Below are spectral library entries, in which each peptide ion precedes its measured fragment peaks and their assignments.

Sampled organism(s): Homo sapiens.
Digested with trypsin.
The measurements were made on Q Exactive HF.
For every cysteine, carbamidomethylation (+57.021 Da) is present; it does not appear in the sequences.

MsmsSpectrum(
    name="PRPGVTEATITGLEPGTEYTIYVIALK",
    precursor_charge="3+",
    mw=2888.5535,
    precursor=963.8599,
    peaks=[(200.139, 14), (228.134, 11), (233.164, 9), (254.161, 11, "b2"), (256.129, 8, "PGT internal"), (261.159, 12), (331.233, 10, "y3"), (367.162, 7), (369.223, 24), (385.171, 11, "EPGT internal"), (444.318, 8, "y4"), (446.236, 10, "b9-H2O 2+"), (455.239, 8, "b9 2+"), (498.266, 7), (516.280, 11), (519.257, 7), (581.814, 15, "b12-H2O 2+"), (590.816, 15, "b12 2+"), (633.365, 9), (647.319, 11), (706.449, 13, "y6"), (711.881, 15, "b14 2+"), (725.401, 10, "y13-H2O 2+"), (734.408, 39, "y13 2+"), (737.392, 7, "b7"), (770.391, 21), (808.432, 10, "b8"), (819.532, 8, "y7"), (847.428, 17), (869.463, 14), (891.465, 16, "b9-H2O"), (909.473, 12, "b9"), (920.579, 16, "y8"), (925.430, 7), (982.546, 12), (994.555, 7), (1010.493, 18), (1022.565, 21, "b10"), (1024.499, 10), (1083.644, 24, "y9"), (1121.527, 8), (1123.613, 7, "b11"), (1137.586, 10), (1138.558, 16), (1180.630, 33, "b12"), (1208.617, 12), (1212.681, 10, "y10"), (1213.700, 7), (1265.737, 7), (1267.588, 21), (1293.711, 21, "b13"), (1313.746, 8), (1338.629, 20), (1355.802, 10), (1370.757, 12, "y12"), (1393.756, 77), (1422.756, 90, "b14"), (1467.808, 100, "y13"), (1485.684, 9), (1494.798, 12), (1595.835, 7), (1596.849, 17, "y14"), (1600.718, 13), (1701.770, 12)]
)
Estimated confidence: 0.99